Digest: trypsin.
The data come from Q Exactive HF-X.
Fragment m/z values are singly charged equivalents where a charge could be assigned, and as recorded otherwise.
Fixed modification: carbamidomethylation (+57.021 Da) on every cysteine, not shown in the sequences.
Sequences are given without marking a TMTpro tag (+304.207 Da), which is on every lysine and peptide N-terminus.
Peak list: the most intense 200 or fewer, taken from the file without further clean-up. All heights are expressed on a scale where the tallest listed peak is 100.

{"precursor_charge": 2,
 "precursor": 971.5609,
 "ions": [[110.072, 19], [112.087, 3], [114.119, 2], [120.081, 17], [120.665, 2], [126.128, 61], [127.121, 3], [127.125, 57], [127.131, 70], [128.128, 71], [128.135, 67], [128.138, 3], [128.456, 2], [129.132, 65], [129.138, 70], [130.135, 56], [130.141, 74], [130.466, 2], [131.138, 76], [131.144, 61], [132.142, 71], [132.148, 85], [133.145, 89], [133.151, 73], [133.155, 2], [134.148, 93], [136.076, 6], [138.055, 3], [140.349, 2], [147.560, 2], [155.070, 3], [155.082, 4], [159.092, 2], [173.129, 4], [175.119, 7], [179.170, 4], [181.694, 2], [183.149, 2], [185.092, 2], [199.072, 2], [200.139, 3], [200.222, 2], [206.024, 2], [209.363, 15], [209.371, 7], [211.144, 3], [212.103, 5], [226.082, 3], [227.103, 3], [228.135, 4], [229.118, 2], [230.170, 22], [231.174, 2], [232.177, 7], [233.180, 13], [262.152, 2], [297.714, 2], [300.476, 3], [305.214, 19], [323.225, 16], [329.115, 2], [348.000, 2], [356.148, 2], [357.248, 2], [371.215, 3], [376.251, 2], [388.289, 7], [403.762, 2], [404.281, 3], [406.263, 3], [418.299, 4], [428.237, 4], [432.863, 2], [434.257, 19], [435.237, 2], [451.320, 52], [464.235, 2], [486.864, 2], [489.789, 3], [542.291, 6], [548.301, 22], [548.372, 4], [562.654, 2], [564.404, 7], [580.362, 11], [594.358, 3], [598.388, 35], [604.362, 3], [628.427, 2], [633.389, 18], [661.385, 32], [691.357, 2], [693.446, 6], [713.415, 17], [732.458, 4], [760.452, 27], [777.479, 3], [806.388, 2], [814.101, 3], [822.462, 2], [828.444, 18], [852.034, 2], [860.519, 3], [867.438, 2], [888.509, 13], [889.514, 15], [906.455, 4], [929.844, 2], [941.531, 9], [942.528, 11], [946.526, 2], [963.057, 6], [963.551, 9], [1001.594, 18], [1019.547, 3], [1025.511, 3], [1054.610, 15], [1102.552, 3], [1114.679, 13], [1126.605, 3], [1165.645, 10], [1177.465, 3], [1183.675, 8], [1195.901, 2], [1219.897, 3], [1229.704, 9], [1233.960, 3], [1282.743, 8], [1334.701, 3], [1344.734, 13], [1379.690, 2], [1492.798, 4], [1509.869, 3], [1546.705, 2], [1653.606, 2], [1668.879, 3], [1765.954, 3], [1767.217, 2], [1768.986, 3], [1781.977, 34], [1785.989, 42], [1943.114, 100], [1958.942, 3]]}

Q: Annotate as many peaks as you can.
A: 451.320 is y1; 598.388 is y2; 713.415 is y3; 828.444 is y4; 941.531 is y5; 1054.610 is y6; 434.257 is b1; 548.301 is b2; 661.385 is b3; 760.452 is b4; 888.509 is b5; 1001.594 is b6; 1114.679 is b7; 1229.704 is b8; 1344.734 is b9; 1165.645 is y7-NH3; 406.263 is a1; 633.389 is a3; 732.458 is a4; 860.519 is a5; 120.081 is imm(F); 305.214 is intact tag; 126.128 is tag reporter; 127.121 is tag reporter; 127.125 is tag reporter; 127.131 is tag reporter; 128.128 is tag reporter; 128.135 is tag reporter; 128.138 is tag reporter; 129.132 is tag reporter; 129.138 is tag reporter; 130.135 is tag reporter; 130.141 is tag reporter; 131.138 is tag reporter; 131.144 is tag reporter; 132.142 is tag reporter; 132.148 is tag reporter; 133.145 is tag reporter; 133.151 is tag reporter; 133.155 is tag reporter; 134.148 is tag reporter; 889.514 is b5 isotope; 942.528 is y5 isotope

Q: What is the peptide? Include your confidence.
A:
1. ENIVQLIDDFK [confident]